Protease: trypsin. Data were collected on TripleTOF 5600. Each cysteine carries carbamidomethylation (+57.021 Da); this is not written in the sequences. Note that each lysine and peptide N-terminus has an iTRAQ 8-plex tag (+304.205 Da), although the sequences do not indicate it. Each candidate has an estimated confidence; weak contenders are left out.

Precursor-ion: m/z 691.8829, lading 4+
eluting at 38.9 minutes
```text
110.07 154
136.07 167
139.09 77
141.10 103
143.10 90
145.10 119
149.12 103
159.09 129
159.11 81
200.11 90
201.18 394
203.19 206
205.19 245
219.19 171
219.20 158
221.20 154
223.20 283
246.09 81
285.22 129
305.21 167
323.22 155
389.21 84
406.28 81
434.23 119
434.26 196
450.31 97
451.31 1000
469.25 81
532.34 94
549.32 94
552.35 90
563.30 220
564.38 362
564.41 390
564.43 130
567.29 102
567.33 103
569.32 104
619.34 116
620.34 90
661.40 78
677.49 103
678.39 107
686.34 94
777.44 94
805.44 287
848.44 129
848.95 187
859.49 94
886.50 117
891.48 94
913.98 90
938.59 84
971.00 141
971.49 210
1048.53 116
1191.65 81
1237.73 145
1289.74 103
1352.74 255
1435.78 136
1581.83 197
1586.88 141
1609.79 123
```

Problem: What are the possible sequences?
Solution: EEELKDTQNMNFLLK
Match probability: 0.99

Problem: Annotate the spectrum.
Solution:
- 451.31: y1
- 564.41: y2
- 677.49: y3
- 938.59: y5
- 434.26: b1
- 563.30: b2
- 1237.73: b5
- 1352.74: b6
- 1581.83: b8
- 848.44: b9++
- 913.98: b10++
- 971.00: b11++
- 1435.78: b7-H2O
- 777.44: internal KDTQ
- 971.49: b11++ isotope

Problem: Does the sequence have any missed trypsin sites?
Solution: Yes, 1: after K5.

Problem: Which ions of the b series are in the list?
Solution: b1, b2, b5, b6, b8, b9, b10 and b11.

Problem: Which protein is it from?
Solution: Ribosome receptor lysine/proline rich domain-containing protein (KTN1, A0ABI7YP03), residues 634 to 648.